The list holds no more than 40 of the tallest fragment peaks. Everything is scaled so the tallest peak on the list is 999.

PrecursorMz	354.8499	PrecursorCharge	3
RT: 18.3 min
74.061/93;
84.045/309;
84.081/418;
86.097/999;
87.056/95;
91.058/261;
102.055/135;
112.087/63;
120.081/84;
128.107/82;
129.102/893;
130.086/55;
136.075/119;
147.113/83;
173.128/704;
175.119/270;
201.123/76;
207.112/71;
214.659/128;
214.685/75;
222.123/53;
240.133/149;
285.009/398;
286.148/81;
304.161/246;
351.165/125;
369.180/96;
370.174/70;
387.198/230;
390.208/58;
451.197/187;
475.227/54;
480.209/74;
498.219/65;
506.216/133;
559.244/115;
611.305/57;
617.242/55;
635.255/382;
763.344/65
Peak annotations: imm(E-H2O) 84.045 | imm(K-NH3) 84.081 | imm(L/I) 86.097 | imm(N) 87.056 | imm(E) 102.055 | imm(R-NH3) 112.087 | a2 173.128 | y1 175.119 | b2 201.123 | y4 506.216 | y5-H2O 617.242 | y5 635.255 | y6 763.344
Plausible peptides:
  SIVKEC(cam)GNR | 0.99
Mods: carbamidomethylation on C6 | Bond coverage: 5 of 8 | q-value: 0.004 | Protein match: GTPase IMAP family member 7 (GIMAP7, Q8NHV1) | Organism: Homo sapiens | Measured neutral mass: 1061.528 Da | Residues the ladder does not order: S1-I2, C6-N8

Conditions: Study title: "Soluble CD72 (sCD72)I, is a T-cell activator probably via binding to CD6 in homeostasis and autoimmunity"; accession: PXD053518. Origin (species): Homo sapiens. The study looks for the receptor of soluble CD72 on activated human CD4+ T cells. V5-tagged sCD72 was cross-linked to activated CD4+ T cells from healthy donors, pulled down with anti-V5 beads, and compared with a control pull-down by in-gel digestion and LC-MS/MS. Activated CD4+ T cells incubated with V5-tagged sCD72, BS3 cross-linked, lysed, anti-V5 magnetic bead immunoprecipitation, peptide elution, SDS-PAGE silver stain, in-gel trypsin digestion, LC-MS/MS on Q Exactive, Proteome Discoverer. Protease for the digest: trypsin. Acquisition details: instrument Q Exactive HF, fragmentation HCD.